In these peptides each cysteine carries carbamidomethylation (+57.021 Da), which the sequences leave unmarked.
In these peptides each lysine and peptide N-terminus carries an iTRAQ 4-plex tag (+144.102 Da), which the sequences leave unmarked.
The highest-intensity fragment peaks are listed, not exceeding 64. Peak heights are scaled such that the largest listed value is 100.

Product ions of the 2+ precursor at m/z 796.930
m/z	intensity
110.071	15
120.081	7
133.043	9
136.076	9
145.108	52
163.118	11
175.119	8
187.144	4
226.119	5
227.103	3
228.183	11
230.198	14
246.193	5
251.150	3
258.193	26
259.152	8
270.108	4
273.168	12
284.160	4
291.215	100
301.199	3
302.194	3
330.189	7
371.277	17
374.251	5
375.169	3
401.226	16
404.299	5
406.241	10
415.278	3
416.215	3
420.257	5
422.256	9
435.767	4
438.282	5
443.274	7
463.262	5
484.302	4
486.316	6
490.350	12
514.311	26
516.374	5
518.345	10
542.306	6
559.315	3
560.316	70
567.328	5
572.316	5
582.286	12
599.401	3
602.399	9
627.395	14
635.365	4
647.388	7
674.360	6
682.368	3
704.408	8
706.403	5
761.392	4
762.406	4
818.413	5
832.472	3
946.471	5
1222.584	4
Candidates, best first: {"LLFEGAGSNPGDK": "confident"}
Molecular formula: C65[13C]6H113N17[15N]2O22
Calculated mass: 1591.8450 Da
Bond coverage: 12 of 12
Protein: V-type proton ATPase subunit d 1 (Atp6v0d1, P51863)
Protein positions: 276-288
Organism: Mus musculus
Residues the ladder does not order: none
Matched peaks:
110.071	15	unassigned
120.081	7	immonium F
133.043	9	unassigned
136.076	9	unassigned
145.108	52	intact tag
163.118	11	unassigned
175.119	8	unassigned
187.144	4	unassigned
226.119	5	unassigned
227.103	3	unassigned
228.183	11	unassigned
230.198	14	a1
246.193	5	unassigned
251.150	3	unassigned
258.193	26	b1
259.152	8	unassigned
270.108	4	internal-PGD
273.168	12	unassigned
284.160	4	unassigned
291.215	100	y1
301.199	3	unassigned
302.194	3	unassigned
330.189	7	unassigned
371.277	17	b2
374.251	5	unassigned
375.169	3	unassigned
401.226	16	unassigned
404.299	5	unassigned
406.241	10	y2
415.278	3	unassigned
416.215	3	unassigned
420.257	5	unassigned
422.256	9	unassigned
435.767	4	unassigned
438.282	5	unassigned
443.274	7	unassigned
463.262	5	y3
484.302	4	unassigned
486.316	6	unassigned
490.350	12	a3
514.311	26	unassigned
516.374	5	unassigned
518.345	10	b3
542.306	6	y4-18
559.315	3	unassigned
560.316	70	y4
567.328	5	unassigned
572.316	5	unassigned
582.286	12	unassigned
599.401	3	unassigned
602.399	9	unassigned
627.395	14	unassigned
635.365	4	unassigned
647.388	7	b4
674.360	6	y5
682.368	3	unassigned
704.408	8	b5
706.403	5	unassigned
761.392	4	y6
762.406	4	unassigned
818.413	5	y7
832.472	3	b7
946.471	5	y9
1222.584	4	y11

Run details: Organism of origin: Mus musculus. Sample details: material: sperm; itraq mix: Cmtm4 knockout and wild type. The digesting enzyme was trypsin. The instrument used was Q Exactive.